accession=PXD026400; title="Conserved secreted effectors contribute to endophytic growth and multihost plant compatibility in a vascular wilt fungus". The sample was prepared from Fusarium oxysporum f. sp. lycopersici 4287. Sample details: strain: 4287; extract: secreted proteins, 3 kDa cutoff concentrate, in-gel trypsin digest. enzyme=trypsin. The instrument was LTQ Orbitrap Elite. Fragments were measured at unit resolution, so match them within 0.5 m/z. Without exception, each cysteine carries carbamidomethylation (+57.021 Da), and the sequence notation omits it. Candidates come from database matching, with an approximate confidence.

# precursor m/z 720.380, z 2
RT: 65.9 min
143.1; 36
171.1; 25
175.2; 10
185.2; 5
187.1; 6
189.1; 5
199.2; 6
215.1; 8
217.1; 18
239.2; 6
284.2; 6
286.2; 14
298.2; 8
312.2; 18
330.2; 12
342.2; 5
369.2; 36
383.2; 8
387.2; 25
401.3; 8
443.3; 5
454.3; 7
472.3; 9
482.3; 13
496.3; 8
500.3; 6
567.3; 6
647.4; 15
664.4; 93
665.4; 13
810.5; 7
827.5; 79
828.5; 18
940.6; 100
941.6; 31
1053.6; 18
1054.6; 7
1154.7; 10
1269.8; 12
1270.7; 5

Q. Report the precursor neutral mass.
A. 1438.745 Da [(m/z − 1.00728) × 2].

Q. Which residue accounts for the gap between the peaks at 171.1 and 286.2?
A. The two peaks differ by 115.1; this matches aspartate (D), residue mass 115.0.

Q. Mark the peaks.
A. y1 = 175.2; y4 = 496.3; y5 = 567.3; y6 = 664.4; y7 = 827.5; y8 = 940.6; y9 = 1053.6; y10 = 1154.7; y11 = 1269.8; b2 = 171.1; b3 = 286.2; b4 = 387.2; b5 = 500.3; y6-17 = 647.4; y7-17 = 810.5; b4-18 = 369.2; b5-18 = 482.3; a2 = 143.1; a5 = 472.3; y6 M+1 = 665.4; y7 M+1 = 828.5; y8 M+1 = 941.6; y9 M+1 = 1054.6; y11 M+1 = 1270.7

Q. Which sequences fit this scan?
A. AVDTILYPAGTYR (confidence 0.99)

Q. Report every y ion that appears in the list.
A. y1, y4, y5, y6, y7, y8, y9, y10 and y11.

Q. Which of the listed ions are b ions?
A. b2, b3, b4 and b5.

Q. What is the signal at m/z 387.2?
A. m/z 387.2 represents b4, namely the first 4 residues (AVDT), charge 1+.